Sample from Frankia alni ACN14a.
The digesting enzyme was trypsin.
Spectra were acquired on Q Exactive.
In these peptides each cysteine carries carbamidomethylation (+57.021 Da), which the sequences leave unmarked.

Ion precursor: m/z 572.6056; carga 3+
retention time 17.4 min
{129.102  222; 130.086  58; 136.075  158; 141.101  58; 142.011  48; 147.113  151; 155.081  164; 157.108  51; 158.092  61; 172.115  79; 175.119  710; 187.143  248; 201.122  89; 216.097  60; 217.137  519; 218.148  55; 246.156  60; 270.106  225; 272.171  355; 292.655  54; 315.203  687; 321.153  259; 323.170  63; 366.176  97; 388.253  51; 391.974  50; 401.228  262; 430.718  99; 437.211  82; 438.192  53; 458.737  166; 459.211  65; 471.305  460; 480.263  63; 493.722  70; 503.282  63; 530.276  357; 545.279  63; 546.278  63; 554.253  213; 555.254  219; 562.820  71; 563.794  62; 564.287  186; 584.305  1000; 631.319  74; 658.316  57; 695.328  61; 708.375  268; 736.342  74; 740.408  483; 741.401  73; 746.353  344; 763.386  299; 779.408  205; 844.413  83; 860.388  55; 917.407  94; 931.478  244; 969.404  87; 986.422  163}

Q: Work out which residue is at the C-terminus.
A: It is lysine (K).

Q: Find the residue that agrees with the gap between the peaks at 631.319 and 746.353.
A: The spacing of 115.034 matches aspartate (D), whose residue mass is 115.027.

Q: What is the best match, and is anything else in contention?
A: RMIETDNGSQPGDPAK [very strong, 99%]

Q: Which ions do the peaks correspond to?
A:
129.102,y1-H2O
130.086,y1-NH3
147.113,y1
201.122,b3^2
218.148,y2
270.106,internal PGD
292.655,y6^2
315.203,y3
401.228,b3
459.211,b8^2
493.722,b9-H2O^2
530.276,b4
584.305,y6
631.319,b5
695.328,y7-NH3
746.353,b6
860.388,b7
917.407,b8
986.422,b9-H2O

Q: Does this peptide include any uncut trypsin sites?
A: The missed-cleavage count is 1, with no cut after R1.

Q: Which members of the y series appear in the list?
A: y1, y2, y3 and y6.

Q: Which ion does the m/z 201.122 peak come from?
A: The peak at m/z 201.122 is b3^2: the first 3 residues (RMI), charge 2+.

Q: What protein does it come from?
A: Short-chain oxidoreductase (FRAAL4427, Q0RHF9), residues 201 to 216.